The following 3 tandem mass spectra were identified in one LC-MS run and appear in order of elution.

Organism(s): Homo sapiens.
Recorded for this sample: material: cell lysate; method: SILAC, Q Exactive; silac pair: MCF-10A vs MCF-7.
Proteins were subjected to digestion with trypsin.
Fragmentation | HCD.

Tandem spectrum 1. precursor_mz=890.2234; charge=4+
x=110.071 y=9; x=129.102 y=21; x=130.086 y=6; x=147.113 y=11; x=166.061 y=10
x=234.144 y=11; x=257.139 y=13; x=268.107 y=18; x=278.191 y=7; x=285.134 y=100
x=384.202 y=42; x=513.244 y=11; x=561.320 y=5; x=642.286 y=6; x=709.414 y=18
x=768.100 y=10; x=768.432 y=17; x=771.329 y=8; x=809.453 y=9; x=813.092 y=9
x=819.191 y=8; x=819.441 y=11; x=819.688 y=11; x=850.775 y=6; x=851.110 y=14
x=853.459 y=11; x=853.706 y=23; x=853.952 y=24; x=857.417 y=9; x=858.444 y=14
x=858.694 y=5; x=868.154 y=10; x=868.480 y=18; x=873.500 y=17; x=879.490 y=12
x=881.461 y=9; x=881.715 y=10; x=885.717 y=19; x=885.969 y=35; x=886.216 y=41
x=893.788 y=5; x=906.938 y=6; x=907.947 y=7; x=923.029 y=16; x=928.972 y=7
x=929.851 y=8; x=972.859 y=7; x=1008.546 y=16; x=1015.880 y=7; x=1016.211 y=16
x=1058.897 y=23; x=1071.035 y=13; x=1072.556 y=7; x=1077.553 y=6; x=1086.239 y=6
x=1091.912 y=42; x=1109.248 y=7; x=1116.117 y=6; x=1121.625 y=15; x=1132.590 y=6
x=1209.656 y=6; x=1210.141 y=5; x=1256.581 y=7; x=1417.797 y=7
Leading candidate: FHVEEEGKGKDASGNKVKAEPAKIEAFRASLSK
ID confidence: 99%
Interpreted peaks:
147.113,y1
234.144,y2
879.490,y8
1008.546,y9
1121.625,y10
561.320,y10^2+
1417.797,y13
709.414,y13^2+
809.453,y15^2+
873.500,y16^2+
923.029,y17^2+
1116.117,y21^2+
768.100,y22^3+
868.154,y25^3+
929.851,y27^3+
972.859,y28^3+
1015.880,y29^3+
1058.897,y30^3+
1091.912,y31^3+
819.191,y31^4+
853.459,y32^4+
285.134,b2
384.202,b3
513.244,b4
642.286,b5
771.329,b6
1256.581,b11
857.417,b16^2+
906.938,b17^2+
1071.035,b20^2+
813.092,b23^3+
850.775,b24^3+
893.788,b25^3+
129.102,y1-18
130.086,y1-17
1210.141,b23-18^2+
257.139,a2
885.717,precursor-18^4+
885.969,precursor-17^4+
110.071,H immonium
768.432,y22^3+ isotope
819.441,y31^4+ isotope
819.688,y31^4+ 2nd isotope
851.110,b24^3+ isotope
853.706,y32^4+ isotope
853.952,y32^4+ 2nd isotope
886.216,precursor-17^4+ isotope
1016.211,y29^3+ isotope

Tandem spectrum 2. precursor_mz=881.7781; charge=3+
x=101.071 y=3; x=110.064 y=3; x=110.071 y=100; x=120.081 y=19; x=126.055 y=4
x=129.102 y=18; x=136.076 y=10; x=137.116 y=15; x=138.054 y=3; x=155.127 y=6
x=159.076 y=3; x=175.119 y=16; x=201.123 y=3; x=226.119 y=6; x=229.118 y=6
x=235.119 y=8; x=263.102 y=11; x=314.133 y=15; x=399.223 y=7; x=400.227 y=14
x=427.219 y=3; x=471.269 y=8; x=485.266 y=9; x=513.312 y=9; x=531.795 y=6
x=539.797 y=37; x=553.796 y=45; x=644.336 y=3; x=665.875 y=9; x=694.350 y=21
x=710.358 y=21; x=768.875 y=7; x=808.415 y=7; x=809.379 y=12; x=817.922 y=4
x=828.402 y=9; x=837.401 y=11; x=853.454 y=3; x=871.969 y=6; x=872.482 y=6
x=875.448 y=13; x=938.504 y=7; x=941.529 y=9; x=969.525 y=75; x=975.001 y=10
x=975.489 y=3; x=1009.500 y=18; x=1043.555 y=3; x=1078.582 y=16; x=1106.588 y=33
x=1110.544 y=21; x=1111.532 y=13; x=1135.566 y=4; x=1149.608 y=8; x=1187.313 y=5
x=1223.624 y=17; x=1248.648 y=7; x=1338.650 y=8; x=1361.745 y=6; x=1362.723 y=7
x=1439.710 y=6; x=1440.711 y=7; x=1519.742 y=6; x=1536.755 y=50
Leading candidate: LLRFQSSHHPTDITSLDQYVER isolated at M+1
ID confidence: 90%
Interpreted peaks:
175.119,y1
694.350,y5
809.379,y6
1009.500,y8
1110.544,y9
1223.624,y10
1338.650,y11
1439.710,y12
1536.755,y13
768.875,y13^2+
837.401,y14^2+
969.525,b8
485.266,b8^2+
1106.588,b9
553.796,b9^2+
710.358,b12^2+
975.001,b17^2+
1519.742,y13-17
828.402,y14-18^2+
513.312,b4-17
644.336,b11-17^2+
808.415,b14-18^2+
941.529,a8
875.448,precursor-18^3+
201.123,SL internal
229.118,DI internal
235.119,HP internal
314.133,PTD internal
427.219,PTDI internal
101.071,Q immonium
110.071,H immonium
120.081,F immonium
136.076,Y immonium
1440.711,y12 isotope

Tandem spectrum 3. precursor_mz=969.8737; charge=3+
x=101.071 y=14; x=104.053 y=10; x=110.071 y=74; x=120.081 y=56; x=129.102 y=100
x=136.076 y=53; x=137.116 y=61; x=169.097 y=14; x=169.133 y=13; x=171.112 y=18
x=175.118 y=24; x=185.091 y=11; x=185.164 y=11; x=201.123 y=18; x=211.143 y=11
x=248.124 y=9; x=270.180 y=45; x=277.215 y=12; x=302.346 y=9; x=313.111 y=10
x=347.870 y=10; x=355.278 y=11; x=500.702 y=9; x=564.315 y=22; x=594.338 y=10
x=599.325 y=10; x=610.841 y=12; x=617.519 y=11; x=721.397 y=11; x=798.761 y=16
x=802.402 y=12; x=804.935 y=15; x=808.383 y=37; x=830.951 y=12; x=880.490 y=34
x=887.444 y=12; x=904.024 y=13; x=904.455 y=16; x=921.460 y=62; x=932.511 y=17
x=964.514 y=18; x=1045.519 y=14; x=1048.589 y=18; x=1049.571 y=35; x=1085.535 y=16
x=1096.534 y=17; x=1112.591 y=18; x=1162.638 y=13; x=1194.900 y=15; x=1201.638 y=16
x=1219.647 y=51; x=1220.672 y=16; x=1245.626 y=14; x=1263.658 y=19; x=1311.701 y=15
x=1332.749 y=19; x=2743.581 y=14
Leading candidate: IGVLDEGKMKLDYILGLKIEDFLER
ID confidence: 90%
Interpreted peaks:
175.118,y1
564.315,y4
808.383,y6
921.460,y7
1049.571,y8
1162.638,y9
1219.647,y10
1332.749,y11
1048.589,y17^2+
171.112,b2
270.180,b3
904.455,y7-17
1201.638,y10-18
104.053,M immonium
120.081,F immonium
136.076,Y immonium